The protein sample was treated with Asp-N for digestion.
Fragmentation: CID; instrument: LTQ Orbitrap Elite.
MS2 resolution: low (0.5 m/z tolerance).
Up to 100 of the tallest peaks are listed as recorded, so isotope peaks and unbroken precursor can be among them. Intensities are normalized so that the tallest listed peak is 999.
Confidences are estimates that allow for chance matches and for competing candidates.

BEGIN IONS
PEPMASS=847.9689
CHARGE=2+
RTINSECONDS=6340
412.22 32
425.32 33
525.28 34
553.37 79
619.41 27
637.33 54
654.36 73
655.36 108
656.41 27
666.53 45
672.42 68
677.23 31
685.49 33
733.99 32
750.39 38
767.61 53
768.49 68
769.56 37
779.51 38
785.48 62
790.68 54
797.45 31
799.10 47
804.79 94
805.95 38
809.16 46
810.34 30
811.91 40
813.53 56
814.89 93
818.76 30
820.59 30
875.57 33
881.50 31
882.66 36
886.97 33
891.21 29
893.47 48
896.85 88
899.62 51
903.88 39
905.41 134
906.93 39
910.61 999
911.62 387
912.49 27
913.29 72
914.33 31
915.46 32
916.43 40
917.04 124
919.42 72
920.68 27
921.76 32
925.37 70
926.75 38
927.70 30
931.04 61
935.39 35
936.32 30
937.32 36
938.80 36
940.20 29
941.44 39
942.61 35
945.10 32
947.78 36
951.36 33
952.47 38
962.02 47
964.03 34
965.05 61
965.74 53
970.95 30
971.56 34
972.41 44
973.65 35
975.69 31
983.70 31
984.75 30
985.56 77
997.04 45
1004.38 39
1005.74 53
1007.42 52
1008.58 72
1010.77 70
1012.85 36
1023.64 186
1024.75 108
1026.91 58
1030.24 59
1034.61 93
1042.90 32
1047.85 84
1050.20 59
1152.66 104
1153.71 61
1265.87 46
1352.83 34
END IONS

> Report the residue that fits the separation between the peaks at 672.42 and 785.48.
The separation is 113.06, consistent with leucine or isoleucine (L/I) at residue mass 113.08.

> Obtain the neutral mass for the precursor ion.
Subtract 1.00728 from the m/z and multiply the result by 2: 1693.923 Da.

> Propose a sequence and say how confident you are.
DNLSLEIPFIQHRL (99%)

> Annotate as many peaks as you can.
412.22 b4-H2O, 425.32 y3, 525.28 b5-H2O, 553.37 y4, 654.36 b6-H2O, 655.36 b6-NH3, 656.41 b6-NH3 isotope, 666.53 y5, 672.42 b6, 768.49 b7-NH3, 769.56 b7-NH3 isotope, 785.48 b7, 813.53 y6, 910.61 y7, 911.62 y7 isotope, 1023.64 y8, 1024.75 y8 isotope, 1152.66 y9, 1153.71 y9 isotope, 1265.87 y10, 1352.83 y11

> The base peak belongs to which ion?
m/z 910.61: y7, the last 7 residues (PFIQHRL), charge 1+.

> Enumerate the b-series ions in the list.
b6 and b7.

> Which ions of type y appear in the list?
y3, y4, y5, y6, y7, y8, y9, y10 and y11.